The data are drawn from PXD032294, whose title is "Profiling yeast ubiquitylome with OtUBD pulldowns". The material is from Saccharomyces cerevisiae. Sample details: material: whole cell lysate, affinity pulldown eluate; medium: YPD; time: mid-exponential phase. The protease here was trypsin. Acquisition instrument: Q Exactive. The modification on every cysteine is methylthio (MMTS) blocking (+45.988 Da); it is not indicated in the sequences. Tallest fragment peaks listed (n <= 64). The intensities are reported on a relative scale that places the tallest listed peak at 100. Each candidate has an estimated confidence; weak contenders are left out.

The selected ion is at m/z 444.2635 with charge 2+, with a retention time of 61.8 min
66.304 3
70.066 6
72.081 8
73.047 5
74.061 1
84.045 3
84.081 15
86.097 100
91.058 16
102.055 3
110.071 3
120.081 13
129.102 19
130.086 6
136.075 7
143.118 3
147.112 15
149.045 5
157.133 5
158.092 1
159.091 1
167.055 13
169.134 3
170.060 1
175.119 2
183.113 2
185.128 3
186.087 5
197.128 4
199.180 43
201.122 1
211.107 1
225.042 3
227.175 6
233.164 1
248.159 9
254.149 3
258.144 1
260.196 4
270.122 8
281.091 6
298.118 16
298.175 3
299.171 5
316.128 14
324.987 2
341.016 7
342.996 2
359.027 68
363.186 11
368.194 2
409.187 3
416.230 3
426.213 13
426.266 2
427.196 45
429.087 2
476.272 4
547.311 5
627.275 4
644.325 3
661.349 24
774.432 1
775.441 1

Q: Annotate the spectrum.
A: imm E-H2O = 84.045, imm K-NH3 = 84.081, imm L/I = 86.097, imm E = 102.055, y1-H2O = 129.102, y1-NH3 = 130.086, y1 = 147.112, a2 = 199.180, b2 = 227.175, y2-H2O = 258.144, int. INA = 299.171, y3 = 363.186, y4 = 476.272, y5 = 547.311, y6-NH3 = 644.325, y6 = 661.349, y7 = 774.432

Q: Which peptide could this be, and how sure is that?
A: LINALSEK (almost certain)

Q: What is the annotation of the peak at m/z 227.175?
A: m/z 227.175 corresponds to b2, i.e. the first 2 residues (LI), charge 1+.